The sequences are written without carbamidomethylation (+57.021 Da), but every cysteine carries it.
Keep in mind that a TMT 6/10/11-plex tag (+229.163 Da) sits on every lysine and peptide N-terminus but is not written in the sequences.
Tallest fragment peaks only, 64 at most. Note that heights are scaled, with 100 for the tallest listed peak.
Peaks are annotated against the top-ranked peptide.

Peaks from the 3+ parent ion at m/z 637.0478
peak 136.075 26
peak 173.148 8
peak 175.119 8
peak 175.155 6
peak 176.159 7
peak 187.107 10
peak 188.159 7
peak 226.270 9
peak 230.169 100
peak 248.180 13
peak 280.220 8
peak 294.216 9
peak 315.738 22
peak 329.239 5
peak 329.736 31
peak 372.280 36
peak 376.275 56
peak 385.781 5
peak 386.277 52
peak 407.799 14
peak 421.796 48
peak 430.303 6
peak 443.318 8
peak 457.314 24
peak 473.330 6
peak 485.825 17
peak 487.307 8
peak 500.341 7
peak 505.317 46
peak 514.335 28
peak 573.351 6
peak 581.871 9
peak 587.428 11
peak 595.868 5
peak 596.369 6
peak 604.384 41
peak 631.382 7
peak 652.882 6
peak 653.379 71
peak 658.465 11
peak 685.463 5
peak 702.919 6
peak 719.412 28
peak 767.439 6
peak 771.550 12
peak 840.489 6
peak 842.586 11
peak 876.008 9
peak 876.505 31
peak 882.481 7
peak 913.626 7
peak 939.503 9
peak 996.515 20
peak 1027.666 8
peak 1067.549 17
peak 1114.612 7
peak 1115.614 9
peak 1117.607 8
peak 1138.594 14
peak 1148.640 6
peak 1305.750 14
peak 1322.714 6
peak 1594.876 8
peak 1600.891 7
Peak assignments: y1 +K (376.275), y2 +E (505.317), y3 +V (604.384), y4 +D (719.412), y5 +Y (882.481), y6 +G (939.503), y7 +G (996.515), y8 +A (1067.549), y9 +A (1138.594), y11 +AL (1322.714), b1 +K (587.428), b1++ (294.216), b2 +A (658.465), b2++ (329.736), b3 +L (771.550), b3++ (386.277), b4 +A (842.586), b4++ (421.796), b5 +A (913.626), b5++ (457.314), b6++ +G (485.825), b7 +G (1027.666), b7++ (514.335), b8++ +Y (595.868), b9 +D (1305.750), b9++ (653.379), b10++ +V (702.919), b11++ +E (767.439), y2-H2O (487.307), imm(Y) (136.075), intact tag (230.169), b8++ isotope (596.369)
Assignment: KALAAGGYDVEK (0.99)
Modified residues: only the fixed ones
Cleavages seen: 11 of 11
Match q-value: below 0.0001
Organism: Homo sapiens
Precursor neutral mass: 1908.122 Da

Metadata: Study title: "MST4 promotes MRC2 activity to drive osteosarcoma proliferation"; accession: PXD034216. Sample origin: Homo sapiens. Recorded for this sample: strain: SaOS-2; material: osteosarcoma cells; tmt mix: MST4 overexpression and empty vector control, three replicates each. Cleaved with trypsin. Acquired on Orbitrap Fusion with HCD.